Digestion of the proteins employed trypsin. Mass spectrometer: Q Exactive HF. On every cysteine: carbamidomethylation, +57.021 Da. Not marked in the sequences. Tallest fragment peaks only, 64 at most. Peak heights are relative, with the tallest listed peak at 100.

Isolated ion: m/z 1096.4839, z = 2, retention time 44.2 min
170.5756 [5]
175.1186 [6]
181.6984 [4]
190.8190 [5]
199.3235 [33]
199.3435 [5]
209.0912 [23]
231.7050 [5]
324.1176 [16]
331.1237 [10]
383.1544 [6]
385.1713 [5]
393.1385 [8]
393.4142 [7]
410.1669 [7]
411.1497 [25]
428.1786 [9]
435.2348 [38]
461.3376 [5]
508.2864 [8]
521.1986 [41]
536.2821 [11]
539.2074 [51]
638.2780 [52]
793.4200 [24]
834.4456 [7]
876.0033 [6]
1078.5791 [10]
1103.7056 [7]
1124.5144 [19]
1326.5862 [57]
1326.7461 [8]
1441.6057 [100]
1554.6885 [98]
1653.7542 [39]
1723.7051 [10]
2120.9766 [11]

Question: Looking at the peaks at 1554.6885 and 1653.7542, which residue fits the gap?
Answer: A residue mass of 99.0684, that of valine (V), matches the observed gap of 99.0657.

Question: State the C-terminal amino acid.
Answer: R = arginine.

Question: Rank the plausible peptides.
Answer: [-17.0265]-QPDSQVIDSDSEDEKTPYR - near certain

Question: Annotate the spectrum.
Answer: 175.1186 y1; 435.2348 y3; 536.2821 y4; 793.4200 y6; 1124.5144 y9; 1326.5862 y11; 1441.6057 y12; 1554.6885 y13; 1653.7542 y14; 209.0912 b2; 324.1176 b3; 411.1497 b4; 539.2074 b5; 638.2780 b6; 393.1385 b4-H2O; 521.1986 b5-H2O; 383.1544 a4; 331.1237 internal DSQ; 428.1786 internal PDSQ

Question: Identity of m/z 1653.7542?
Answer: The peak at m/z 1653.7542 is assigned to y14, which represents the last 14 residues (VIDSDSEDEKTPYR), charge 1+.